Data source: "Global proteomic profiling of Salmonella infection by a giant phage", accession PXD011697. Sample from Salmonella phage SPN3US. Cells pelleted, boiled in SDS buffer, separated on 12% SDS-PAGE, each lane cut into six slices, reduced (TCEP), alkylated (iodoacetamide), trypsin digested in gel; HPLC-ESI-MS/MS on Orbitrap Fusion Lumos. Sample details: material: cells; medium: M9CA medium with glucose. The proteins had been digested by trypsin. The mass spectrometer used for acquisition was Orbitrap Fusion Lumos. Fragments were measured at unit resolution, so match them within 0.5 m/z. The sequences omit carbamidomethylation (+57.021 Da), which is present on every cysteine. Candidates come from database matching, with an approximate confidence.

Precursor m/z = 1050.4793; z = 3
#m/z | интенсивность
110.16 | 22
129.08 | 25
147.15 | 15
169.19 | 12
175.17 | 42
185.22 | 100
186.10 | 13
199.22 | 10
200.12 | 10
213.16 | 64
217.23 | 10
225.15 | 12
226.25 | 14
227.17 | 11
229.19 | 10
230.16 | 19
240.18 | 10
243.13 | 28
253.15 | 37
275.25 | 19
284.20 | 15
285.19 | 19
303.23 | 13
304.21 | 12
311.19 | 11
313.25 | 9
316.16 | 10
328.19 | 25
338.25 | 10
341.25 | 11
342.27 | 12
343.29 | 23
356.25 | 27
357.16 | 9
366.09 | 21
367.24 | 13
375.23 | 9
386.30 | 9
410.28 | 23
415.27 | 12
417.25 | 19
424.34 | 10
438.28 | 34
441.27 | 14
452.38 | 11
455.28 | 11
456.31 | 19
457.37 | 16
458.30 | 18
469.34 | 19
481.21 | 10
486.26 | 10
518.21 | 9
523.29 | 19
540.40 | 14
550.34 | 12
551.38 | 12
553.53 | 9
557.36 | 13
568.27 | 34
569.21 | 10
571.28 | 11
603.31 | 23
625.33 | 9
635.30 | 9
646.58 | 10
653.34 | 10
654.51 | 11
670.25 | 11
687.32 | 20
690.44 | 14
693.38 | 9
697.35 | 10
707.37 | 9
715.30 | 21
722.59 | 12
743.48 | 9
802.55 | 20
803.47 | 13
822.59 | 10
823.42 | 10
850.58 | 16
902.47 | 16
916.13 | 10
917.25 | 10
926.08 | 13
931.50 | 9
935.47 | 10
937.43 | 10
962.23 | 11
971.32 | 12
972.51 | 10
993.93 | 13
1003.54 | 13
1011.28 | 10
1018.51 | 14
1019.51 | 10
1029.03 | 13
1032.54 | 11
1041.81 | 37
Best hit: VLAGNLFGEEDHPQYEQGM(ox)SEAQWIER
Conf.: confident, 99%
Elemental formula: C137H201N37O47S
Theoretical neutral mass: 3148.4196 Da
Matched intensity: 32%
Bond coverage: 13 of 26
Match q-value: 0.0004
Protein match: Putative virion structural protein 23 (SPN3US_0245, G5DEY8)
Species: Salmonella phage
Stretches of unproven order: V1-L2, G8-P13, Q14-M19, A22-Q23, I25-E26
Fragment matches: y1 = 175.17, y3 = 417.25, y4 = 603.31, y6 = 802.55, y7 = 931.50, y8 = 1018.51, b2 = 213.16, b3 = 284.20, b4 = 341.25, b5 = 455.28, b6 = 568.27, b7 = 715.30, b13++ = 690.44, b5-NH3 = 438.28, b6-H2O = 550.34, b7-H2O = 697.35, a2 = 185.22, imm. H = 110.16, b6 iso1 = 569.21, y6 iso1 = 803.47, y8 iso1 = 1019.51